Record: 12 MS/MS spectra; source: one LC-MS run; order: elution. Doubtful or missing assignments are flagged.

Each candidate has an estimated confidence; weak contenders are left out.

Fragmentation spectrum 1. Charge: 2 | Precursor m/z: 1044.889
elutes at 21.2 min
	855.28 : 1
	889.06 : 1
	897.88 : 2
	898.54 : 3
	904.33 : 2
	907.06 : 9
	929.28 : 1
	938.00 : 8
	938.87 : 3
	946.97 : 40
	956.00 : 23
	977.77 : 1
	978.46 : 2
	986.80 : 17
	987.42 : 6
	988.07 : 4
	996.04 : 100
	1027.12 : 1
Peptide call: GGS[Phospho]GYHSRS[Phospho]PTRQES[Phospho]SR
Assignment confidence: unlikely, 10%
Could also be: GGS[Phospho]GYHSRS[Phospho]PTRQESS[Phospho]R, unlikely, 10%; GGS[Phospho]GYHS[Phospho]RS[Phospho]PTRQESSR, unlikely, 10%
The fragments leave the site open.
Peak identities (first sequence):
m/z 904.33: y14++
m/z 988.07: y15++
m/z 996.04: prec-H3PO4++

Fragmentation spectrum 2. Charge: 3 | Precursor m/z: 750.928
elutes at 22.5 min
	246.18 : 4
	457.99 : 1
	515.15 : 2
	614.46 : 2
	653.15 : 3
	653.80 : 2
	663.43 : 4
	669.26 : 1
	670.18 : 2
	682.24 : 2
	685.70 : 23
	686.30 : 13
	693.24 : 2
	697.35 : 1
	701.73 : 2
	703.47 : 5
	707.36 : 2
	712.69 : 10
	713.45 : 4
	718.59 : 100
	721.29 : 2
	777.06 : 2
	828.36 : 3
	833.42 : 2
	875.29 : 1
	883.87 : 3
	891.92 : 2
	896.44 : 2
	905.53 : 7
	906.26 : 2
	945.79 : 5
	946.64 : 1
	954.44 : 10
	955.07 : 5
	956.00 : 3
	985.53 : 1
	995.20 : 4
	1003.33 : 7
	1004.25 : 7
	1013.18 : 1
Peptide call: SGKNS[Phospho]QEDS[Phospho]EDS[Phospho]EEKDVK
Assignment confidence: likely, 80%
Could also be: S[Phospho]GKNSQEDS[Phospho]EDS[Phospho]EEKDVK, unlikely, 15%
The fragments leave the site open.
Peak identities (first sequence):
m/z 246.18: y2
m/z 515.15: y8++
m/z 663.43: y10++
m/z 682.24: b6
m/z 945.79: b15++
m/z 1003.33: b16++
m/z 614.46: y10-H3PO4++
m/z 712.69: y11-NH3++
m/z 883.87: y14-H3PO4++
m/z 828.36: b8-H3PO4
m/z 954.44: b16-H3PO4++
m/z 718.59: prec-H3PO4+++

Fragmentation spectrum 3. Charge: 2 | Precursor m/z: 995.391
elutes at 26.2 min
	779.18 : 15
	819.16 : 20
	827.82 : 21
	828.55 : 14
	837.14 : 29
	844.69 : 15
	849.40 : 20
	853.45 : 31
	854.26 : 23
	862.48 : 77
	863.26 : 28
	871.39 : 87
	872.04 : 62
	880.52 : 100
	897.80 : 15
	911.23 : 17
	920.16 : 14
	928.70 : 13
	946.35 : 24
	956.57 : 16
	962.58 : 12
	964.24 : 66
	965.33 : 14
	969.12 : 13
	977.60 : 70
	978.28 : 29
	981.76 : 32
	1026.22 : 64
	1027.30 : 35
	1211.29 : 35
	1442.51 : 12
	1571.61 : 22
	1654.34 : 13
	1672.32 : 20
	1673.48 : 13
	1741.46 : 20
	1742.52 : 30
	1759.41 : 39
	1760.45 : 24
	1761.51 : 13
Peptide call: TGSEHNGPMDGQSGSETSPD
Assignment confidence: probable, 90%
Elemental formula: C76H116N24O37S; Share of listed intensity explained: 45%
Peak identities:
m/z 779.18: y8
m/z 964.24: y10
m/z 911.23: b9
m/z 1026.22: b10
m/z 1211.29: b12
m/z 1442.51: b15
m/z 1571.61: b16
m/z 1672.32: b17
m/z 1759.41: b18
m/z 880.52: b18++
m/z 928.70: b19++
m/z 1654.34: b17-H2O
m/z 1741.46: b18-H2O
m/z 1742.52: b18-NH3
m/z 965.33: y10 M+1
m/z 1027.30: b10 M+1
m/z 1673.48: b17 M+1
m/z 1760.45: b18 M+1

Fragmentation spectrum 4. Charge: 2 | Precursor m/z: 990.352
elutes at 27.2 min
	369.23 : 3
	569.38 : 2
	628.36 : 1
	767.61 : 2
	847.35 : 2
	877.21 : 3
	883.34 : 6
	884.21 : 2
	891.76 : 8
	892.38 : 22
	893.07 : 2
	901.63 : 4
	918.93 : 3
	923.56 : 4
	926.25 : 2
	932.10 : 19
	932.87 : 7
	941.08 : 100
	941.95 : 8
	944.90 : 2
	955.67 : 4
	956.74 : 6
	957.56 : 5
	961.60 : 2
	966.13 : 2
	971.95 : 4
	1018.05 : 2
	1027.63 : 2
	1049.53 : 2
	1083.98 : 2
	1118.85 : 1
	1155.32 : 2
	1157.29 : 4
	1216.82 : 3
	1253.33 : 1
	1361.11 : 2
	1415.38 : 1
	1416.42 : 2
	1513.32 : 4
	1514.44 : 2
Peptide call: none found

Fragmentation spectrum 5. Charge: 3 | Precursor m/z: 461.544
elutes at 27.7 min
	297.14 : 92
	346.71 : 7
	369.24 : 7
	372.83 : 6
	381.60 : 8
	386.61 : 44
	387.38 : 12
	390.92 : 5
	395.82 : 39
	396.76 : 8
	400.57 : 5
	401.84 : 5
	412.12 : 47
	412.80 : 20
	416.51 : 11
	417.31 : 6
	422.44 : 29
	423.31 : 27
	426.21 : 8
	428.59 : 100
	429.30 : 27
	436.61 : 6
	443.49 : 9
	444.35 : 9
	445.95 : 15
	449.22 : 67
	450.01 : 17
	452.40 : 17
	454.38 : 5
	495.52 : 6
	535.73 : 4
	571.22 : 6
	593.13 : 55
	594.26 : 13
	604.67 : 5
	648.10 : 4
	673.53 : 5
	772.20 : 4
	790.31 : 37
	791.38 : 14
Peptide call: SHPGGGPTVPS[Phospho]PGR
Assignment confidence: probable, 85%
Elemental formula: C55H88N19O21P; Share of listed intensity explained: 44%
Peak identities:
m/z 593.13: y5
m/z 297.14: y5++
m/z 445.95: y8++
m/z 790.31: b9
m/z 395.82: b9++
m/z 604.67: b13++
m/z 428.59: prec-H3PO4+++
m/z 791.38: b9 M+1

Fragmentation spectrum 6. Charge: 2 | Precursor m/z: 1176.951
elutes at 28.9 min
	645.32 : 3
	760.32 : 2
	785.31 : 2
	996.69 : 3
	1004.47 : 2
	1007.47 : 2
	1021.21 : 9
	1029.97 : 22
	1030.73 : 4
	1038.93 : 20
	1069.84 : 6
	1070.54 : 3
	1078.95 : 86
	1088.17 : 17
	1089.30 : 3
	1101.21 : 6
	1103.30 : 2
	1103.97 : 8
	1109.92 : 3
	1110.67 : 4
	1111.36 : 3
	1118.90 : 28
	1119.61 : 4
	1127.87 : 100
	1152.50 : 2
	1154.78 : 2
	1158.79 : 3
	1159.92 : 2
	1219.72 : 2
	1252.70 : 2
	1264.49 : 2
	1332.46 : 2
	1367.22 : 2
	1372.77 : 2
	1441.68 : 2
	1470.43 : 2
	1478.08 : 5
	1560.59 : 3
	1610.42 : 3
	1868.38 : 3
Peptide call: RQQYS[Phospho]DQDYHS[Phospho]S[Phospho]TEKLK
Assignment confidence: possible, 50%
Could also be: RQQYS[Phospho]DQDYHS[Phospho]ST[Phospho]EKLK, unlikely, 20%
The fragments leave the site open.
Peak identities (first sequence):
m/z 785.31: y6
m/z 1367.22: y10
m/z 1610.42: y12
m/z 1101.21: b8
m/z 1103.97: b16++
m/z 645.32: b5-H3PO4
m/z 760.32: b6-H3PO4
m/z 1470.43: b11-H3PO4
m/z 1127.87: prec-H3PO4++

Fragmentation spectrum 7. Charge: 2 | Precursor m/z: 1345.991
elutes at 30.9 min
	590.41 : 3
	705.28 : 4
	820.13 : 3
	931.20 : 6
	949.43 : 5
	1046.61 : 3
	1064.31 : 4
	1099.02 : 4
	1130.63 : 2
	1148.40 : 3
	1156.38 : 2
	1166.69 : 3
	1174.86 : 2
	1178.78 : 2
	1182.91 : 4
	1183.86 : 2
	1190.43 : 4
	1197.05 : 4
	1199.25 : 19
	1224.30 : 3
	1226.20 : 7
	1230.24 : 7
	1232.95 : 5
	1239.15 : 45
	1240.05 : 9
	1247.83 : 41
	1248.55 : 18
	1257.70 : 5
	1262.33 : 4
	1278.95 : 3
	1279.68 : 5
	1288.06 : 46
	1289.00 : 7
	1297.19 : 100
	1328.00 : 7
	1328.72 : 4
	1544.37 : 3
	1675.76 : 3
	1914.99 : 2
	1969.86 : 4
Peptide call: NLAKPGVTS[Phospho]TS[Phospho]DS[Phospho]EDEDDQEGEK
Assignment confidence: unlikely, 35%
Could also be: NLAKPGVT[Phospho]STS[Phospho]DS[Phospho]EDEDDQEGEK, unlikely, 15%; NLAKPGVTST[Phospho]S[Phospho]DS[Phospho]EDEDDQEGEK, unlikely, 15%; NLAKPGVT[Phospho]S[Phospho]TSDS[Phospho]EDEDDQEGEK, unlikely, 10%
The fragments leave the site open.
Peak identities (first sequence):
m/z 590.41: y5
m/z 705.28: y6
m/z 820.13: y7
m/z 949.43: y8
m/z 1064.31: y9
m/z 1197.05: y20++
m/z 1262.33: y11-H3PO4
m/z 1544.37: y13-H3PO4
m/z 1199.25: b11-NH3 or b21-H2O++
m/z 1297.19: prec-H3PO4++

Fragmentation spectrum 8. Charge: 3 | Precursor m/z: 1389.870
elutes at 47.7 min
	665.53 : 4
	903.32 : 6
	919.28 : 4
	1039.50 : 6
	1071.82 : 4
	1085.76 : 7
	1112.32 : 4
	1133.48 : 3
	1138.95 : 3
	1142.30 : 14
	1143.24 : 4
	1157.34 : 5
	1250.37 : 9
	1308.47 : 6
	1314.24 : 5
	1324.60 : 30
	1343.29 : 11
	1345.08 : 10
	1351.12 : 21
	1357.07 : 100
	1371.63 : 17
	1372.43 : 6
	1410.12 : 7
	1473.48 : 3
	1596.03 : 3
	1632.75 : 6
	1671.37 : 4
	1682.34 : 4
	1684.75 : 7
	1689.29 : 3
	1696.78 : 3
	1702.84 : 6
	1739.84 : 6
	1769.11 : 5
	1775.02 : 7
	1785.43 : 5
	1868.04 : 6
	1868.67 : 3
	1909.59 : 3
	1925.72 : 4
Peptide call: RC[Carbamidomethyl]DVQEDS[Phospho]EGS[Phospho]ETDDNKDSTPFEDNEVQDEFLEK at M+1
Assignment confidence: unlikely, 30%
Could also be: RC[Carbamidomethyl]DVQEDSEGS[Phospho]ETDDNKDST[Phospho]PFEDNEVQDEFLEK at M+1, unlikely, 10%; RC[Carbamidomethyl]DVQEDS[Phospho]EGSETDDNKDST[Phospho]PFEDNEVQDEFLEK at M+1, unlikely, 10%; RC[Carbamidomethyl]DVQEDSEGS[Phospho]ET[Phospho]DDNKDSTPFEDNEVQDEFLEK at M+1, unlikely, 10%
The fragments leave the site open.
Peak identities (first sequence):
m/z 665.53: y5
m/z 1250.37: y10
m/z 1085.76: y18++
m/z 1142.30: y19++
m/z 1632.75: y27++
m/z 1925.72: y32++
m/z 903.32: b7
m/z 1133.48: y19-H2O++
m/z 1071.82: b18-H3PO4++
m/z 1410.12: b24-H3PO4++
m/z 1702.84: b29-H3PO4++
m/z 1357.07: prec-H3PO4+++

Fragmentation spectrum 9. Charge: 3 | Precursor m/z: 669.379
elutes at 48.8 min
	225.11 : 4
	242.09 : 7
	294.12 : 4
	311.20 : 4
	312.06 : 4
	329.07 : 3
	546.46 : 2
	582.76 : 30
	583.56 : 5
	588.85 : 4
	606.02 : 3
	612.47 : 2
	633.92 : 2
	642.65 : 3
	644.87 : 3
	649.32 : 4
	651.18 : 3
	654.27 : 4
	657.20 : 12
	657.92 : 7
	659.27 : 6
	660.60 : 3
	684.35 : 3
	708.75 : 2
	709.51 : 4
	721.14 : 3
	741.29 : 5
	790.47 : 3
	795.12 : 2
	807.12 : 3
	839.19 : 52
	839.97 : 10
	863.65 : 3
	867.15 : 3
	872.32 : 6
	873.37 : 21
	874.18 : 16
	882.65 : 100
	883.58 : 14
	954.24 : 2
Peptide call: LQSPVLPVDSANVPVKWR at M+1
Assignment confidence: probable, 90%
Elemental formula: C92H149N25O25; Share of listed intensity explained: 62%
Peak identities:
m/z 684.35: y12++
m/z 790.47: y14++
m/z 839.19: y15++
m/z 882.65: y16++
m/z 242.09: b2
m/z 329.07: b3
m/z 709.51: b14++
m/z 873.37: y16-H2O++
m/z 582.76: y16-H2O+++
m/z 225.11: b2-NH3
m/z 311.20: b3-H2O

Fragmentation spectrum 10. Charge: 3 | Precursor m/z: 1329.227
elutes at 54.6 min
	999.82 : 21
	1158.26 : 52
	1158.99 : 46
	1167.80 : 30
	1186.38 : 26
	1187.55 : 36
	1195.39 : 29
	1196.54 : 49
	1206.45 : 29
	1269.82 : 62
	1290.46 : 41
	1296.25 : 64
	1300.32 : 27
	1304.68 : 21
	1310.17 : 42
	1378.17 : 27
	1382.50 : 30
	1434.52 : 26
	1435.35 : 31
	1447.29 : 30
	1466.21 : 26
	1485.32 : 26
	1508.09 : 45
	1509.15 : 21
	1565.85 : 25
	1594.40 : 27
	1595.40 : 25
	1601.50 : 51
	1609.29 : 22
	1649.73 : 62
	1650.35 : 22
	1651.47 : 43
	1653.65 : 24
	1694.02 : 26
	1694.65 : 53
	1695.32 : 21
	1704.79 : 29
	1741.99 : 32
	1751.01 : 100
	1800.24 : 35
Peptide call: SPSIVLADADMEHAVDQC[Carbamidomethyl]HEALFFNMGQC[Carbamidomethyl]C[Carbamidomethyl]C[Carbamidomethyl]AGSR at M+2
Assignment confidence: likely, 70%
Could also be: SPSIVLADADMEHAVDQ[Deamidated]C[Carbamidomethyl]HEALFFNMGQC[Carbamidomethyl]C[Carbamidomethyl]C[Carbamidomethyl]AGSR at M+1, unlikely, 10%; SPSIVLADADMEHAVDQC[Carbamidomethyl]HEALFFN[Deamidated]MGQC[Carbamidomethyl]C[Carbamidomethyl]C[Carbamidomethyl]AGSR at M+1, unlikely, 5%
Deamidation and a 13C precursor both add about 1 Da.
Peak identities (first sequence):
m/z 1300.32: y11
m/z 1447.29: y12
m/z 1594.40: y13
m/z 1378.17: y23++
m/z 1508.09: y25++
m/z 1565.85: y26++
m/z 1601.50: y27++
m/z 1694.65: y29++
m/z 1751.01: y30++
m/z 1800.24: y31++
m/z 1651.47: b16
m/z 1195.39: b22++
m/z 1186.38: y10 or b22-H2O++
m/z 1595.40: y13 M+1

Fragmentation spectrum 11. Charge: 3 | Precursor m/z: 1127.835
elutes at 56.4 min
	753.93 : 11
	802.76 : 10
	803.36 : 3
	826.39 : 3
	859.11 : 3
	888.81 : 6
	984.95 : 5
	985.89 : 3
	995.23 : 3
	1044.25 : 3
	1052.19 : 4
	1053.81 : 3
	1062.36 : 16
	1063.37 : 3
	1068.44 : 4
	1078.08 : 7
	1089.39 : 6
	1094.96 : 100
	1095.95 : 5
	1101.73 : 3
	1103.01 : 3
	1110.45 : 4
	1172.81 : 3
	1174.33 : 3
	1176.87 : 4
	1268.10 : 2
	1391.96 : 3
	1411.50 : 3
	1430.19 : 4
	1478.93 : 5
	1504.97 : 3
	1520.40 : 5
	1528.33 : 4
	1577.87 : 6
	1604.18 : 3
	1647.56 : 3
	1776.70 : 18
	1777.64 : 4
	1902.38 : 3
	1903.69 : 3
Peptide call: KVPVPEGLDLDAWINEPPSDS[Phospho]ES[Phospho]EDEKPK at M+1
Assignment confidence: possible, 40%
Could also be: KVPVPEGLDLDAWINEPPS[Phospho]DSES[Phospho]EDEKPK at M+1, unlikely, 30%; KVPVPEGLDLDAWINEPPS[Phospho]DS[Phospho]ESEDEKPK at M+1, unlikely, 20%
The fragments leave the site open.
Peak identities (first sequence):
m/z 802.76: y13++
m/z 1776.70: b16
m/z 1110.45: y9-H3PO4
m/z 753.93: y13-H3PO4++
m/z 1430.19: y25-H3PO4++
m/z 1528.33: y27-H3PO4++
m/z 1078.08: b20-H2O++
m/z 1391.96: b25-H3PO4++
m/z 1520.40: b27-H3PO4++
m/z 1094.96: prec-H3PO4+++
m/z 1777.64: b16 M+1

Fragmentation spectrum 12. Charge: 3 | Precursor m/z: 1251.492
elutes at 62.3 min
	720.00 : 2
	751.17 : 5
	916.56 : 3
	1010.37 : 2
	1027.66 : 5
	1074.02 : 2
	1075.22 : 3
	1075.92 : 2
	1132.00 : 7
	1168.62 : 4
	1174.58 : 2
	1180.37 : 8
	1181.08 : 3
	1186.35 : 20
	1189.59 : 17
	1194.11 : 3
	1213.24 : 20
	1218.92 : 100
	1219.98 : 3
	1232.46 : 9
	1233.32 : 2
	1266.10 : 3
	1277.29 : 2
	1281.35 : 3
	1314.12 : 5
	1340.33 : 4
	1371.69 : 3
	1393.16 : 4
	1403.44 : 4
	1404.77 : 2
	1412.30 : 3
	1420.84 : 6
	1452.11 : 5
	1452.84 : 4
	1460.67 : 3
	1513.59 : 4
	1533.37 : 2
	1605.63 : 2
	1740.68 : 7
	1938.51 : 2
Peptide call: AKLNWLSVDFN[Deamidated]NWKDWEDDS[Phospho]DEDMS[Phospho]NFDR
Assignment confidence: unlikely, 35%
Could also be: AKLNWLSVDFNNWKDWEDDS[Phospho]DEDMS[Phospho]NFDR at M+1, unlikely, 30%; AKLNWLSVDFNN[Deamidated]WKDWEDDS[Phospho]DEDMS[Phospho]NFDR, unlikely, 15%
Deamidation and a 13C precursor both add about 1 Da.
Peak identities (first sequence):
m/z 1605.63: y12
m/z 1232.46: y18++
m/z 1420.84: y21++
m/z 1027.66: b9
m/z 1174.58: b10
m/z 1132.00: b18++
m/z 1189.59: b19++
m/z 1452.84: b23++
m/z 1277.29: y10-H3PO4
m/z 1180.37: b19-H2O++
m/z 1740.68: b28-H3PO4++
m/z 1218.92: prec-H3PO4+++

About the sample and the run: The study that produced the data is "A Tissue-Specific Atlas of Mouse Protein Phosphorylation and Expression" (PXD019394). Sample source (organism): Mus musculus. Conditions of this sample: run type: fraction series; material: testis; extract: phosphopeptides, SCX-IMAC enrichment; fraction: 11. Proteolytic enzyme: trypsin. Instrument = LTQ Orbitrap; fragmentation = CID. Expect fragment mass errors of up to 0.5 m/z.